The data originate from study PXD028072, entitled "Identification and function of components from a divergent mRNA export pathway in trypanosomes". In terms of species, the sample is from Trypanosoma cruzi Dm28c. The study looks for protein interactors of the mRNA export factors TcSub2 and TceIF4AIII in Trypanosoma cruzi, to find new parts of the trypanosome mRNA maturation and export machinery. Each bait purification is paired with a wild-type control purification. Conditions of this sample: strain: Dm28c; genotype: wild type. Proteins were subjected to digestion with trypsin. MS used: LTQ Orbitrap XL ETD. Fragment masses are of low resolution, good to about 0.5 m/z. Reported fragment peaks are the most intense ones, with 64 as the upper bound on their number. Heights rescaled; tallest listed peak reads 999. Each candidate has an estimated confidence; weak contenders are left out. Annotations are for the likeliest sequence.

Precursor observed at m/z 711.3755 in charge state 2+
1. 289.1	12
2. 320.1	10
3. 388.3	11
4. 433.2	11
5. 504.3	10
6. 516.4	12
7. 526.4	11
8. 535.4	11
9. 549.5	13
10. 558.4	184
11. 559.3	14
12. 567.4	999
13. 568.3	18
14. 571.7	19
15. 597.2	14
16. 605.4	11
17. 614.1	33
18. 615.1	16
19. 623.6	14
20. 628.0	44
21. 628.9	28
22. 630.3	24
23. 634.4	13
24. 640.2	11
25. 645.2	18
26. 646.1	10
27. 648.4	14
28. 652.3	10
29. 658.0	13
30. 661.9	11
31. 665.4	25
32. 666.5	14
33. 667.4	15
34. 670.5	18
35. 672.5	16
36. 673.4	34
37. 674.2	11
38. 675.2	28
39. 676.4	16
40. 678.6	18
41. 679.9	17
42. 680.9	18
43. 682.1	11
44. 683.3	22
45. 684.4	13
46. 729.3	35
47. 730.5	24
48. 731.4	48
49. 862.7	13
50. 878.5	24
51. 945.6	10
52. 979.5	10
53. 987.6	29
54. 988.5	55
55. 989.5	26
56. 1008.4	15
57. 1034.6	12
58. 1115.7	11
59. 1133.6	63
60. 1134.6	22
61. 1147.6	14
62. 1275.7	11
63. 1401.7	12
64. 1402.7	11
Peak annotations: 558.4 [y10-18^2]; 567.4 [y10^2]; 630.3 [y5]; 673.4 [b6-18]; 674.2 [b6-18 M+1]; 731.4 [y6]; 1133.6 [y10]; 1134.6 [y10 M+1]
Sequences that fit:
  [Formyl]-FIPGTFTNQIQK: very likely
PTMs: formylation on the N-terminus; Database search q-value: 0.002; Measured neutral mass: 1420.736 Da; Order taken from the database: F1-I2, P3-F6, N8-K12